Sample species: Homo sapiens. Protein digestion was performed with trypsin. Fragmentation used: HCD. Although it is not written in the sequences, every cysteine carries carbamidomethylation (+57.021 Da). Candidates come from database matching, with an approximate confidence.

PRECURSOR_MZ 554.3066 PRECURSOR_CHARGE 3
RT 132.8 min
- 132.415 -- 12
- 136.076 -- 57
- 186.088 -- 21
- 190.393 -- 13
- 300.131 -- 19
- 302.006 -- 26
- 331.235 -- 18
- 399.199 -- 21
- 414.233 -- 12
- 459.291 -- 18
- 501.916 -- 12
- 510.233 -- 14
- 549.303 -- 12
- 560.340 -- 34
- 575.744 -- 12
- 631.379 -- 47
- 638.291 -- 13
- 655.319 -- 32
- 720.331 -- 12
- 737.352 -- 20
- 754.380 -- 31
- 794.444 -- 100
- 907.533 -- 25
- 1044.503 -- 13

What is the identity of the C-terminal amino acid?
Lysine, K.

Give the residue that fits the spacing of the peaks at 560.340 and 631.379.
Gap 71.039: alanine (A), residue mass 71.037.

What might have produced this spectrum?
  GQNVQQVIYATGALAK	99%

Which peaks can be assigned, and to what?
y(3) +LAK at 331.235, y(5) +GA at 459.291, y(6) +T at 560.340, y(7) +A at 631.379, y(8) +Y at 794.444, y(9) +I at 907.533, b(2) +GQ at 186.088, b(3) +N at 300.131, b(4) +V at 399.199, b(6) +QQ at 655.319, b(7) +V at 754.380, b(5)-NH3 at 510.233, b(6)-NH3 at 638.291, b(7)-NH3 at 737.352, imm. Y at 136.076

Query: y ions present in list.
y3, y5, y6, y7, y8 and y9.

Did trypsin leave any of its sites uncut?
None.

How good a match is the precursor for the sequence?
+2.1 ppm, based on a calculated m/z of 554.3054.